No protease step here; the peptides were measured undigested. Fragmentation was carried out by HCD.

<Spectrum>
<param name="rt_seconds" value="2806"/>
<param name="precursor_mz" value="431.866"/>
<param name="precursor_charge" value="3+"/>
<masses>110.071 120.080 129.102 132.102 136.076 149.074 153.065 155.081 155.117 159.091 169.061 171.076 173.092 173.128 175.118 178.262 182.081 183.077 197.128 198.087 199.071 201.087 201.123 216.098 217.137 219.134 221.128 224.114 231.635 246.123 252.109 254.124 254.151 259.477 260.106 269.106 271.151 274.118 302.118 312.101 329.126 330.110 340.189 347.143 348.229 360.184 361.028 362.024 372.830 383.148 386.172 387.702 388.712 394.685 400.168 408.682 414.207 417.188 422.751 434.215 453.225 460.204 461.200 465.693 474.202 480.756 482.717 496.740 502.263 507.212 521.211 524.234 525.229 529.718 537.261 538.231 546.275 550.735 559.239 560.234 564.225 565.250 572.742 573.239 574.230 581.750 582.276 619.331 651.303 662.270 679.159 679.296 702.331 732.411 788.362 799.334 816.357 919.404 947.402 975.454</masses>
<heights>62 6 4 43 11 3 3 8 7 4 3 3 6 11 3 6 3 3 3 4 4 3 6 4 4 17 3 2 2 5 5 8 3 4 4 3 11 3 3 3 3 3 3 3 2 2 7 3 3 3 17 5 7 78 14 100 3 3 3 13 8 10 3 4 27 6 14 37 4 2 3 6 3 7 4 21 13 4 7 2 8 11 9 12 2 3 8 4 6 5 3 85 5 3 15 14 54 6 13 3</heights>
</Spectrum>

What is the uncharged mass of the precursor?
It is 1292.576 Da, since (m/z − 1.00728) × 3 gives that value.

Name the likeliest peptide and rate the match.
NRYMNHMQSL - 99%

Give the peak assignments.
110.071 (imm(H)), 132.102 (y1), 136.076 (imm(Y)), 198.087 (internal-QS-H2O), 201.123 (y2-H2O), 216.098 (internal-QS), 219.134 (y2), 224.114 (internal-NH-CO), 252.109 (internal-NH), 254.124 (b2-NH3), 260.106 (internal-MQ), 269.106 (internal-HM), 271.151 (b2), 383.148 (internal-MNH), 400.168 (b6-NH3²⁺), 408.682 (b6²⁺), 417.188 (b3-NH3), 434.215 (b3), 465.693 (b7-NH3²⁺), 474.202 (b7²⁺), 529.718 (b8-NH3²⁺), 537.261 (a4), 538.231 (b8²⁺), 565.250 (b4), 572.742 (b9-H2O²⁺), 573.239 (b9-NH3²⁺), 581.750 (b9²⁺), 651.303 (a5), 662.270 (b5-NH3), 679.296 (b5), 788.362 (a6), 799.334 (b6-NH3), 816.357 (b6), 919.404 (a7), 947.402 (b7)

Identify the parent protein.
E3 ubiquitin-protein ligase ARIH1 (ARIH1, Q9Y4X5), residues 419 to 428.